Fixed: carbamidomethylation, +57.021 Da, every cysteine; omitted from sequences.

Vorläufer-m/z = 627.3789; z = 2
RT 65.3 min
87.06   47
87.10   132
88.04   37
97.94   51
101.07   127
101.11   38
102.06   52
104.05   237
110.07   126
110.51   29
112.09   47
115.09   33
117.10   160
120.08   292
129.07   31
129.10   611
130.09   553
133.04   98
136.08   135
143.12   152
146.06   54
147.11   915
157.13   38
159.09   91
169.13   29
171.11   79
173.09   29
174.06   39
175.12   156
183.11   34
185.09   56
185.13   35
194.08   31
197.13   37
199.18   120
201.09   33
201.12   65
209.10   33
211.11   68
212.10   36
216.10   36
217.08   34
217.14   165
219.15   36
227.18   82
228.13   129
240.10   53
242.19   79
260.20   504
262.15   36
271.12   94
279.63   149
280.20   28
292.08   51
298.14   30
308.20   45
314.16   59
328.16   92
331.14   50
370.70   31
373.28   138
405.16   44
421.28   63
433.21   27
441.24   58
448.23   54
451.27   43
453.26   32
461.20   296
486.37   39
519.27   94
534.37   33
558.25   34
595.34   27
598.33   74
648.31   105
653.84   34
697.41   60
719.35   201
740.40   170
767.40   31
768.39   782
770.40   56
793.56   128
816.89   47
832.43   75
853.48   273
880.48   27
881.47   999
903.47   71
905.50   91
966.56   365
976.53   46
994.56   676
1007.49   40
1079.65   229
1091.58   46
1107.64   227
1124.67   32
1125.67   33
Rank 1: (+42.01)-MMRPPIILLK
Confidence in the match: 99%
Other contenders: -
PTMs: acetylation on the N-terminus
Error: +2.6 ppm
Explained intensity: 63%
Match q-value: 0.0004
Observed mass: 1252.743 Da
Residues the ladder does not order: M2-R3
Ions assigned: 147.11: y1, 260.20: y2, 373.28: y3, 486.37: y4, 793.56: y7, 174.06: b1, 461.20: b3, 558.25: b4, 328.16: b5^2, 768.39: b6, 881.47: b7, 441.24: b7^2, 994.56: b8, 1107.64: b9, 129.10: y1-18, 130.09: y1-17, 242.19: y2-18, 146.06: a1, 433.21: a3, 740.40: a6, 853.48: a7, 966.56: a8, 1079.65: a9, 199.18: int II-28, 227.18: int II, 308.20: int PPI, 421.28: int PPII, 534.37: int PPIIL, 101.11: imm K, 104.05: imm M, 112.09: imm R-17
Looks chimeric with: VQQTDSQNAHAVFYLR, charge 3, m/z 626.31; its peaks: 175.12: y1, 228.13: b2, 451.27: y3, 598.33: y4, 697.41: y5, 905.50: y7, 976.53: y8

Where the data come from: The proteins were cleaved with trypsin. The fragments were produced by HCD.